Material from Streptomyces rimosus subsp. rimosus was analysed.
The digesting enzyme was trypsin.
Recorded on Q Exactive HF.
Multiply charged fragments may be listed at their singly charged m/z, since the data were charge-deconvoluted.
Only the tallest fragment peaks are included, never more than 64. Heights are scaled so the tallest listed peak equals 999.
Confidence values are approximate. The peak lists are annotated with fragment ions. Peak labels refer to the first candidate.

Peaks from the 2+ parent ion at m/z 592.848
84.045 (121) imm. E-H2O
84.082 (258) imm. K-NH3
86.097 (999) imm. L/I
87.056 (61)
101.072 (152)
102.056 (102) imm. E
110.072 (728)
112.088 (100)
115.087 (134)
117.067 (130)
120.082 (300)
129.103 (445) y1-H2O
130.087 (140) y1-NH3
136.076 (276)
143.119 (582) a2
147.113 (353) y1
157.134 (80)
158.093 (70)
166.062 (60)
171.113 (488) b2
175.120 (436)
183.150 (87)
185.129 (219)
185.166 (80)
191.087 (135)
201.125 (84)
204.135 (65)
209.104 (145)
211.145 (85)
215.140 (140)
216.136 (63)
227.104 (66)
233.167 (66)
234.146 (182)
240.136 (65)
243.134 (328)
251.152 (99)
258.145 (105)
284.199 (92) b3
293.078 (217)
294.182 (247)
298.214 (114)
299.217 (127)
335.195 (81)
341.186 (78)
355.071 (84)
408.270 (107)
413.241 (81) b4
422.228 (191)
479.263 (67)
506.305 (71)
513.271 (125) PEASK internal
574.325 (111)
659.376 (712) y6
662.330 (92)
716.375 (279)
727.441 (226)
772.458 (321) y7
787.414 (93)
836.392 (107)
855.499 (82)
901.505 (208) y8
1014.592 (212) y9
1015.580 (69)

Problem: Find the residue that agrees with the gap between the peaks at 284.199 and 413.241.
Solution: The distance between the peaks is 129.042, which fits the residue mass of glutamate (E), 129.043.

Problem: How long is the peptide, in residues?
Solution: Residues: 11.

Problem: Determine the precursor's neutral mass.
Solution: By the relation M = (m/z − 1.00728) × 2, M is 1183.681 Da.

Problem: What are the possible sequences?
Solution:
* AVLELPEASKK, probability 0.98